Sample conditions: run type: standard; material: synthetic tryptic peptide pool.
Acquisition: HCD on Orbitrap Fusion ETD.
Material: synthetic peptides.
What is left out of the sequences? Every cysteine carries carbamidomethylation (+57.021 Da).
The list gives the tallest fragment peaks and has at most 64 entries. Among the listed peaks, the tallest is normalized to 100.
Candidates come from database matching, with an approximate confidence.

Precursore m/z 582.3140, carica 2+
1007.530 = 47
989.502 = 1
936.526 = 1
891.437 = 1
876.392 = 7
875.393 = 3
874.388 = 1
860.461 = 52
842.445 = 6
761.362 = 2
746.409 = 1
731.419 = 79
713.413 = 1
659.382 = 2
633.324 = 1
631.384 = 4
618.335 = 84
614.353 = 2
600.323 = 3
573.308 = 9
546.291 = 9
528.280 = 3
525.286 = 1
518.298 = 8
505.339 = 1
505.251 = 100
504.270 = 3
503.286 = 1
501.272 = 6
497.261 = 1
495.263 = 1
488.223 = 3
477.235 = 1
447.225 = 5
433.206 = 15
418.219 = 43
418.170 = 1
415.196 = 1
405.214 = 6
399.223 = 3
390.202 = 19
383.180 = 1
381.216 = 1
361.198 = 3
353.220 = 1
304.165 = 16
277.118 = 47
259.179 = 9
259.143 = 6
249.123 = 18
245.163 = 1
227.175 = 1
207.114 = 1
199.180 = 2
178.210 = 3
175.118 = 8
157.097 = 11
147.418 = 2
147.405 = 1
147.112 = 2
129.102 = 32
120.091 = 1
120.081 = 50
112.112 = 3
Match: GVFELLSGWR
Estimated confidence: very strong, 99%
PTMs: none | Calculated monoisotopic mass: 1162.6135 Da | Precursor error: -0.0 ppm | Intensity explained: 91% | Bond coverage: 8 of 9 | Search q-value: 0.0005 | Measured neutral mass: 1162.613 Da | Order not fixed by the main ion series: G1-V2
Identified fragments: 120.08 is immonium F; 129.10 is a2; 157.10 is b2; 175.12 is y1; 199.18 is internal LL-CO; 227.18 is internal LL; 249.12 is internal FE-CO; 277.12 is internal FE; 304.17 is b3; 361.20 is y2; 390.20 is internal FEL; 405.21 is a4; 415.20 is b4-H2O; 418.22 is y3; 433.21 is b4; 488.22 is y4-NH3; 495.26 is y8-H2O++; 503.29 is internal FELL; 504.27 is y8++; 505.25 is y4; 518.30 is a5; 528.28 is b5-H2O; 546.29 is b5; 573.31 is prec-H2O++; 600.32 is y5-H2O; 618.34 is y5; 631.38 is a6; 659.38 is b6; 713.41 is y6-H2O; 731.42 is y6; 746.41 is b7; 842.45 is y7-H2O; 860.46 is y7; 989.50 is b9; 1007.53 is y8